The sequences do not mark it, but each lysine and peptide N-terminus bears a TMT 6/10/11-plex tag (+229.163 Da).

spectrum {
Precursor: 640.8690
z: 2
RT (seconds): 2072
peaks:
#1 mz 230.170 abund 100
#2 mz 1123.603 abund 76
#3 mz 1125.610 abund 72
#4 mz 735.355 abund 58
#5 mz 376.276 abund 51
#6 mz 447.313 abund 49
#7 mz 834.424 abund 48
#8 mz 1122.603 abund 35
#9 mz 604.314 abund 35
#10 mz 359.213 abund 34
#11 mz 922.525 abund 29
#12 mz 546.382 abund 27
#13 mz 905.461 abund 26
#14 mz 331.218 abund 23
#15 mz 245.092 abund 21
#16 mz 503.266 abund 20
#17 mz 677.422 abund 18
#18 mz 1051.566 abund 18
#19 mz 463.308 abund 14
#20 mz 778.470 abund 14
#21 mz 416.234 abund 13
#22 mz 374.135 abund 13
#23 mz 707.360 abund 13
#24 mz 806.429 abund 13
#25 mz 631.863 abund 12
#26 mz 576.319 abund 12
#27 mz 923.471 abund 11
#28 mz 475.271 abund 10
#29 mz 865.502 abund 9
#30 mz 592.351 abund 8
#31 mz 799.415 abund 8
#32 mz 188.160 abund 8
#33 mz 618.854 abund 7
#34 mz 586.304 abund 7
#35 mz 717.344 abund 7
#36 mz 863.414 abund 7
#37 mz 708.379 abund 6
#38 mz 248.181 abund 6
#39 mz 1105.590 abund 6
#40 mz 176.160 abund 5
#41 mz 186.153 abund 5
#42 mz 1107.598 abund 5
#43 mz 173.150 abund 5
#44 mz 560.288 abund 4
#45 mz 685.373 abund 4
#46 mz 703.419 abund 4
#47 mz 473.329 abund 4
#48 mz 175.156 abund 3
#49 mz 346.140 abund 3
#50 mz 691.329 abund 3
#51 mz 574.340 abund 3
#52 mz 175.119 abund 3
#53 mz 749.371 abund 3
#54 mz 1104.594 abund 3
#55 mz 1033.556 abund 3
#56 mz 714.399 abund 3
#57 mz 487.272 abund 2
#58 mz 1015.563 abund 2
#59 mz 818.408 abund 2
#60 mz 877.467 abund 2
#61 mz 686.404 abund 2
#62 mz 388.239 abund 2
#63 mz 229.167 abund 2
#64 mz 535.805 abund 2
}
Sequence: EGSTMVAK
ID confidence: confident, 99%
Could also be: -
Monoisotopic mass: 1279.7212 Da; Mass error: +1.8 ppm; Intensity explained: 62%; Cleavages seen: 7 of 7; Observed mass: 1279.723 Da
Marked peaks:
tag ion: 230.17
b5+: 735.36
y1+: 376.28
y2+: 447.31
b6+: 834.42
b4+: 604.31
b1+: 359.21
y7+: 922.53
y3+: 546.38
b7+: 905.46
a1+: 331.22
b3+: 503.27
y4+: 677.42
y5+: 778.47
b2+: 416.23
a5+: 707.36
a6+: 806.43
prec-H2O++: 631.86
a4+: 576.32
a3+: 475.27
y6+: 865.50
b4-H2O+: 586.30
b5-H2O+: 717.34
a7+: 877.47
a2+: 388.24

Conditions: The sample material stems from Drosophila melanogaster. Recorded for this sample: run type: fraction series; strain: w1118; material: thorax (skeletal muscle), male; mixed conditions: age 1 week and 8 weeks; fraction: 13. Peptides were produced with trypsin as the protease. Instrument and fragmentation method: Orbitrap Fusion, HCD.